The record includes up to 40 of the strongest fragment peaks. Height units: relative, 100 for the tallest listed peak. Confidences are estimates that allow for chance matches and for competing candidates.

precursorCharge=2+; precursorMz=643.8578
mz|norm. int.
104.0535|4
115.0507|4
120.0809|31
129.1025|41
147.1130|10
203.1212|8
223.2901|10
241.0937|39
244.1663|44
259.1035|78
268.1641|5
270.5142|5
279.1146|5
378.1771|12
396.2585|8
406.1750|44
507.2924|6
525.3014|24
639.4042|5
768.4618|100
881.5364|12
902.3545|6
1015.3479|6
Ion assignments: 115.0507 -> b1 | 120.0809 -> imm. F | 129.1025 -> y1-H2O | 147.1130 -> y1 | 241.0937 -> b3-H2O | 244.1663 -> y2 | 259.1035 -> b3 | 268.1641 -> int. LPG | 378.1771 -> a4 | 396.2585 -> int. PGIK | 406.1750 -> b4 | 525.3014 -> int. PGIKE | 768.4618 -> y7 | 881.5364 -> y8
Ranking:
1. (carb)-ASGFLPGIKEPK [highly likely, 90%]
Formula: C59H95N15O17; Error: -1.5 ppm; Matched intensity: 89%; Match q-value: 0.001; Protein: Putative nucleic-acid-binding protein (NVIE_020320, A0A060HI82); Species: Nitrososphaera viennensis; Measured neutral mass: 1285.701 Da; Residues the ladder does not order: S2-G3, P6-E10

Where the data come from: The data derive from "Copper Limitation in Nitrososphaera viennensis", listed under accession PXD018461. In terms of species, the sample is from Nitrososphaera viennensis EN76. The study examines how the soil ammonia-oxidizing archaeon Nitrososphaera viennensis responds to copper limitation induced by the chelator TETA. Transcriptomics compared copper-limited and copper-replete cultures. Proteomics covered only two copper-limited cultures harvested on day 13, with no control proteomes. Biomass filtered, bead-beating lysis, TRIzol protein extraction, methanol/acetone wash, in-solution Lys-C/trypsin digestion, desalting; 0.5 µg peptides on EASY-Spray C18, label-free DDA HCD on Q Exactive Plus. Sample conditions: strain: EN76; material: cells; treatment: copper limitation (TETA chelator); time: 13 days; extract: TRIzol protein extract. Proteins were proteolysed with trypsin. The mass spectrometer used for acquisition was Q Exactive Plus. Fragment m/z values are singly charged equivalents where a charge could be assigned, and as recorded otherwise.